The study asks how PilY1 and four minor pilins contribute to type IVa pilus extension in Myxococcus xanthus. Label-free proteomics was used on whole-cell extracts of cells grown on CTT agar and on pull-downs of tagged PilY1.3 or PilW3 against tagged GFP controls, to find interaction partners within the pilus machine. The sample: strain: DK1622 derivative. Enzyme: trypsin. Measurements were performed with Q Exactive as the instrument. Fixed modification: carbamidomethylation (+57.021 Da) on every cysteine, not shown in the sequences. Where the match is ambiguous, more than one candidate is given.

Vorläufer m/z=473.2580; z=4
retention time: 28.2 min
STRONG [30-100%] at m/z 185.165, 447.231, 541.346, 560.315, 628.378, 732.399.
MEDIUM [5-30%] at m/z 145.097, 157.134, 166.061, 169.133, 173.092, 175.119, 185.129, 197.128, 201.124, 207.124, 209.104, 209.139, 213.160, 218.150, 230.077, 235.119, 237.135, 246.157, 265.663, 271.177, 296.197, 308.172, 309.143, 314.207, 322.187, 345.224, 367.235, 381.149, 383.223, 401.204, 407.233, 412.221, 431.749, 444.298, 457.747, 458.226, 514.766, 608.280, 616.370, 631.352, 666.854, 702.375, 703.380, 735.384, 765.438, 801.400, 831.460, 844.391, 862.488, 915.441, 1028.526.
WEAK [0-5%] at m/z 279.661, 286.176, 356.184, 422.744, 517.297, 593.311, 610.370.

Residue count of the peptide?
A total of 18 residues.

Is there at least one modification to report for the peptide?
No, nothing to report.

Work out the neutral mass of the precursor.
Taking the proton mass 1.00728 off the m/z and then multiplying by 4 gives 1889.003 Da.

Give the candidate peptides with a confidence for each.
LAHVHGADLNPHSPVVAR
Estimated confidence: high, 99%
Next best: none

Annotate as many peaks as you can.
541.35: y5
628.38: y6
157.13: a2
175.12: y1
862.49: y8
308.17: b6(2+)
514.77: b10(2+)
735.38: y14(2+)
431.75: y8(2+)
401.20: b8(2+)
345.22: y3
185.13: b2
296.20: PVV internal
322.19: b3
457.75: b9(2+)
367.24: PVVA internal
765.44: y7
801.40: b8
1028.53: b10
383.22: y7(2+)
271.18: y5(2+)
666.85: y13(2+)
444.30: y4
381.15: HGAD internal
246.16: y2
422.74: y8-H2O(2+)
610.37: y6-H2O
279.66: b5(2+)

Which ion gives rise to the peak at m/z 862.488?
m/z 862.488 corresponds to y8, i.e. the last 8 residues (PHSPVVAR), charge 1+.

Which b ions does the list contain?
b2, b3, b5, b6, b8, b9 and b10.

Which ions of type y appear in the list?
y1, y2, y3, y4, y5, y6, y7, y8, y13 and y14.

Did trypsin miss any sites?
Zero.